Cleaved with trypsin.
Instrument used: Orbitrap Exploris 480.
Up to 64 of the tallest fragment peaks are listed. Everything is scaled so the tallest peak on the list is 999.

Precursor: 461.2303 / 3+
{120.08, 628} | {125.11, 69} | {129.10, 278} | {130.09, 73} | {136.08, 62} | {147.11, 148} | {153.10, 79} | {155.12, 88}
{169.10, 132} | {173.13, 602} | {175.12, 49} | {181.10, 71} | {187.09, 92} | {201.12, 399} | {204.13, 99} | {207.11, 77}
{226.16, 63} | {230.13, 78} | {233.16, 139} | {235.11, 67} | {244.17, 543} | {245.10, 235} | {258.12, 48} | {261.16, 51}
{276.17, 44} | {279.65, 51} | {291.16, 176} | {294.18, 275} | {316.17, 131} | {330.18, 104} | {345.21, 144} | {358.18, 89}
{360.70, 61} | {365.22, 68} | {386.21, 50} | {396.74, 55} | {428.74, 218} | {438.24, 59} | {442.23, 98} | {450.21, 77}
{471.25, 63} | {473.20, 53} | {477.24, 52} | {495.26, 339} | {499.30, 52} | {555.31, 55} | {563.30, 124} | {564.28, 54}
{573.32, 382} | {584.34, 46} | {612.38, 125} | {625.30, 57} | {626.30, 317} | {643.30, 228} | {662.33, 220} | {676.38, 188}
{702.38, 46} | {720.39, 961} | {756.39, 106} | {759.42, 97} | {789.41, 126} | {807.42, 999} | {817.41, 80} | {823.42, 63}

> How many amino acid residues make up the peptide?
Its length is 14 residues.

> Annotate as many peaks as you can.
147.11  y_1
204.13  y_2
291.16  y_3
438.24  y_4
495.26  y_5
626.30  y_6
358.18  b_4
473.20  b_5
643.30  b_7
756.39  b_8
129.10  y_1-H2O
130.09  y_1-NH3
477.24  y_5-H2O
625.30  b_7-H2O
120.08  imm(F)

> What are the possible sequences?
- GDKGDLGLMGFSGK (confident)

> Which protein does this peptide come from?
C1q domain-containing protein (LOC127371331, A0A8C4ENE7), residues 69 to 82.

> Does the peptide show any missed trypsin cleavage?
Missed sites: 1, after K3.